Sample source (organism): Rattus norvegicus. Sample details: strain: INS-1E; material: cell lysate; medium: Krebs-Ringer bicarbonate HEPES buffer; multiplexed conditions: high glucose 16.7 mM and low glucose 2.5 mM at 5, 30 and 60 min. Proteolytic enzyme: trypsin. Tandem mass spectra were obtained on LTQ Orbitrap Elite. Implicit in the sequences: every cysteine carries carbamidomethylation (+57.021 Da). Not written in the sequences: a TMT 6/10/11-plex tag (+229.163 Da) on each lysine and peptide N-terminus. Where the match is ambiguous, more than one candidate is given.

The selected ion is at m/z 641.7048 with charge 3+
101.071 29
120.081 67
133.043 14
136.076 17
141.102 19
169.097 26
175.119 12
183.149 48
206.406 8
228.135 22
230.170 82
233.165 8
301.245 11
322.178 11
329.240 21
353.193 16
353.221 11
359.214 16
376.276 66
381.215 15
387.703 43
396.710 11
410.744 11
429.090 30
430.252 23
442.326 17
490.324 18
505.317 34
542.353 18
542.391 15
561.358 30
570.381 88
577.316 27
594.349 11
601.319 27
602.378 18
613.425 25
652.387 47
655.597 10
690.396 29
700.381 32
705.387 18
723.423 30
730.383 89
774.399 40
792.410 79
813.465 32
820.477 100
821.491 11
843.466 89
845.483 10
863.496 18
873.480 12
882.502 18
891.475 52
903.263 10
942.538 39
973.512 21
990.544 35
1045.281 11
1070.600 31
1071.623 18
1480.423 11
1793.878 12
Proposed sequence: EAFQSVVLPAFEK - confident
Elemental formula: C85[13C]8H145N17[15N]2O24
Calculated monoisotopic mass: 1922.0919 Da
Precursor mass error: +0.4 ppm
Backbone bonds with an ion: 12 of 12
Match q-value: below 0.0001
Protein: Enhancer of mRNA-decapping protein 4 (Edc4, Q3ZAV8)
Position in protein: 1122-1134
Neutral mass: 1922.093 Da
Residues the ladder does not order: none
Interpreted peaks: 101.071 (imm Q) | 120.081 (imm F) | 230.170 (intact tag) | 359.214 (b1) | 376.276 (y1) | 410.744 (y5^2) | 430.252 (b2) | 505.317 (y2) | 577.316 (b3) | 652.387 (y3) | 705.387 (b4) | 723.423 (y4) | 774.399 (b5-H2O) | 792.410 (b5) | 820.477 (y5) | 873.480 (b6-H2O) | 891.475 (b6) | 973.512 (b7-NH3) | 990.544 (b7)